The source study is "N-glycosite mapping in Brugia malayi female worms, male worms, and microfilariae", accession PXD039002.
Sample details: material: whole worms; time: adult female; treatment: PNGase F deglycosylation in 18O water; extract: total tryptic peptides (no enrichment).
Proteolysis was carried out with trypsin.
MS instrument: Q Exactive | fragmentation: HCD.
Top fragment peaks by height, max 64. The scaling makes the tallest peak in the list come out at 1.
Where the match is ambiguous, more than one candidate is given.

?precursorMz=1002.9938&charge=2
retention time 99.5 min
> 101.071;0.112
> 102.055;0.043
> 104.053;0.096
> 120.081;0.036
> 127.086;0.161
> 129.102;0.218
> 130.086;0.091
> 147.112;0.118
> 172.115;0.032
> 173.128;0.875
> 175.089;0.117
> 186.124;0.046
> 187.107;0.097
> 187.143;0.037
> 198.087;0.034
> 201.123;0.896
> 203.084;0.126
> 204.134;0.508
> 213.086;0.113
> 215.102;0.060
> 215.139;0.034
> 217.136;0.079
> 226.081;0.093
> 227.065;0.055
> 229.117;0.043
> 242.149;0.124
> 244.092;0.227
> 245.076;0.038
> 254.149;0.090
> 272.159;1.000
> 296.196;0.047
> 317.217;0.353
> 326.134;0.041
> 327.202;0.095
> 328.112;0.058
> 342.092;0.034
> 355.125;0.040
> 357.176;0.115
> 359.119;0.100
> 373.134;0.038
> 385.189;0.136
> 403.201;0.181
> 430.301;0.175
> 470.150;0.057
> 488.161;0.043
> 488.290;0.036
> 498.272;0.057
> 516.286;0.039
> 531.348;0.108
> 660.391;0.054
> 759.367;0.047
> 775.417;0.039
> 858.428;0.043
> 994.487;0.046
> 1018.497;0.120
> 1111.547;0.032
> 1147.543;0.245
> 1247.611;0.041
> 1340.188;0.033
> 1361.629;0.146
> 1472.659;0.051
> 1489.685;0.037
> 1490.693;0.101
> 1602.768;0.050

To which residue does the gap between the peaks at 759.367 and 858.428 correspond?
The gap comes to 99.061. The residue that fits is valine (V), residue mass 99.068.

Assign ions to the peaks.
147.11: y1 +K | 204.13: y2 +G | 317.22: y3 +L | 430.30: y4 +I | 531.35: y5 +T | 660.39: y6 +E | 775.42: y7 +D | 1018.50: y9 +DQ | 1147.54: y10 +E | 1361.63: y12 +DV | 1489.69: y13 +Q | 1602.77: y14 +L | 201.12: b2 +SI | 272.16: b3 +A | 403.20: b4 +M | 516.29: b5 +L | 759.37: b7 +QD | 858.43: b8 +V | 129.10: y1-H2O | 130.09: y1-NH3 | 186.12: y2-H2O | 187.11: y2-NH3 | 1472.66: y13-NH3 | 254.15: b3-H2O | 385.19: b4-H2O | 498.27: b5-H2O | 173.13: a2 | 488.29: a5 | 175.09: AM-CO internal | 187.14: TI-CO internal | 203.08: AM internal | 215.10: DV internal | 215.14: TI internal | 227.07: ED-H2O internal | 229.12: VE internal | 242.15: LQ internal | 244.09: QD internal | 245.08: ED internal | 355.13: EDQ-H2O internal | 357.18: LQD internal | 359.12: DQD internal | 373.13: EDQ internal | 488.16: EDQD internal | 101.07: immonium Q | 102.06: immonium E | 104.05: immonium M

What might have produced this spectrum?
SIAMLQDVEDQDETILGK (almost certain)

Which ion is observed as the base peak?
m/z 272.159 is identified as b3, representing the first 3 residues (SIA), charge 1+.

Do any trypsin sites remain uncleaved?
No, none.

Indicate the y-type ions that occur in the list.
y1, y2, y3, y4, y5, y6, y7, y9, y10, y12, y13 and y14.

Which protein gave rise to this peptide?
BMA-HINT-1, isoform b (bma-hint-1, A0A0K0J016), residues 96 to 113.